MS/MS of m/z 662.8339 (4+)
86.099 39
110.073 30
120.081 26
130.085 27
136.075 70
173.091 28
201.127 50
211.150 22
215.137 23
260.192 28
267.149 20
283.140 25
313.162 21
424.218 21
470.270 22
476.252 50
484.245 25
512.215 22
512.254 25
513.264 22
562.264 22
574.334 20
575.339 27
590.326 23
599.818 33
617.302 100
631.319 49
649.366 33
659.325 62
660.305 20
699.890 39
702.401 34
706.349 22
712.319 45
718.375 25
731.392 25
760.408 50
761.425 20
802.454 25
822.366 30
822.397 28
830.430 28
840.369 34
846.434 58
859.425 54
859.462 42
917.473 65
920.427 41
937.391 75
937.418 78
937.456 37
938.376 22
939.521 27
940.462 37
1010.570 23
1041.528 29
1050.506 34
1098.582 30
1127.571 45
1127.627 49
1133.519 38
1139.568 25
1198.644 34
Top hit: AEPPGPYFYDLTVTSAHDQSLVLK, high, 90%
Molecular formula: C122H182N28O38
Theoretical neutral mass: 2647.3170 Da
Precursor error: -4.0 ppm
Bonds covered: 9 of 23
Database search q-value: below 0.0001
Protein: Collagen alpha-3(VI) chain (COL6A3, P12111)
Location: 3012-3035
Species: Homo sapiens
Neutral mass: 2647.306 Da
Order not shown by the fragments: A1-P4, G5-Y7, F8-L11, T14-S15, D18-V22, L23-K24
Identified fragments:
ion	m/z
y(2)	260.192
y(7)	802.454
y(8)	939.521
y(8)^2	470.270
y(9)	1010.570
y(11)	1198.644
y(11)^2	599.818
y(12)^2	649.366
y(13)^2	699.890
y(20)^2	1127.571
b(7)	712.319
y(1)-NH3	130.085
y(18)-H2O^2	1041.528
a(2)	173.091
int. PGPYF	562.264
imm(L/I)	86.099
imm(H)	110.073
imm(F)	120.081
imm(Y)	136.075

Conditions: Sample organism: Homo sapiens. Peptides were generated by digestion with trypsin. Measurements were performed with TripleTOF 5600 as the instrument.